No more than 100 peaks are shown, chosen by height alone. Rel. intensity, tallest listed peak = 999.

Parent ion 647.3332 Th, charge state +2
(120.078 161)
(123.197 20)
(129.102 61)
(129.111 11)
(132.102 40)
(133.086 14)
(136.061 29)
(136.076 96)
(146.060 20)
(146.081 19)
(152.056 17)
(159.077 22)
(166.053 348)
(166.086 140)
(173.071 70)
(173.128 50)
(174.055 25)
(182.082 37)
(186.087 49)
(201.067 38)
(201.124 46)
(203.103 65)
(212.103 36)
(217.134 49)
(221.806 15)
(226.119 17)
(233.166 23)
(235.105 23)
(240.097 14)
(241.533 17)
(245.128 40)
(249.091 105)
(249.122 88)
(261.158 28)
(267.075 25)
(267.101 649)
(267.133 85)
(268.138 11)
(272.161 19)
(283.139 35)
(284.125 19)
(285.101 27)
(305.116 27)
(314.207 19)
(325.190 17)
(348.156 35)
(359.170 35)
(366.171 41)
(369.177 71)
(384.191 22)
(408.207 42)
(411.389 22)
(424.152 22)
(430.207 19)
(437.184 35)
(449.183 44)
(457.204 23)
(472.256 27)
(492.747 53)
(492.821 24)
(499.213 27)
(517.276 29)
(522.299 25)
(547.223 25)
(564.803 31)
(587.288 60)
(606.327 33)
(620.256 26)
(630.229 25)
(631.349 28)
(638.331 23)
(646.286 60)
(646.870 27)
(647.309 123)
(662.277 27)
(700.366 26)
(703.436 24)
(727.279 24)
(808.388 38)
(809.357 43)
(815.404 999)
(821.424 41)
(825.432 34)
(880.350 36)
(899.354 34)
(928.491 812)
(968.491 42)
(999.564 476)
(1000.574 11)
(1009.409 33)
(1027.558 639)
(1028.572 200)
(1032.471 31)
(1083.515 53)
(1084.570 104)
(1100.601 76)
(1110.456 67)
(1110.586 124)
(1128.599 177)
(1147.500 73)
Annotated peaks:
  120.078 imm. F
  166.053 y1
  173.128 int VT-CO
  201.124 int VT
  203.103 y2-CH4SO
  217.134 a2
  245.128 b2
  249.091 y2-H2O
  267.101 y2
  314.207 int IVT
  348.156 y3-H2O
  366.171 y3
  408.207 b7²⁺
  564.803 b10²⁺
  587.288 b5
  638.331 p-H2O²⁺
  700.366 b6
  815.404 b7
  928.491 b8
  999.564 a9
  1000.574 a9 isotope
  1027.558 b9
  1100.601 a10
  1110.586 b10-H2O
  1128.599 b10
Call: FPRADLDIVTM(ox)
Confidence: 0.99
Modified residues: oxidation on M11
Molecular formula: C57H92N14O18S
Monoisotopic mass: 1292.6435 Da
Error: +6.5 ppm
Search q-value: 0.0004
From protein: tRNA pseudouridine(38/39) synthase (PUS3, Q9BZE2)
Residues: 199-209
Species: Homo sapiens
Order not fixed by the main ion series: F1-P2, R3-D5

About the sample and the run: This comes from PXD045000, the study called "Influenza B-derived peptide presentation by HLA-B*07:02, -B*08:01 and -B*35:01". Sample organism: Homo sapiens. Protease: none. MS/MS acquired on Q Exactive.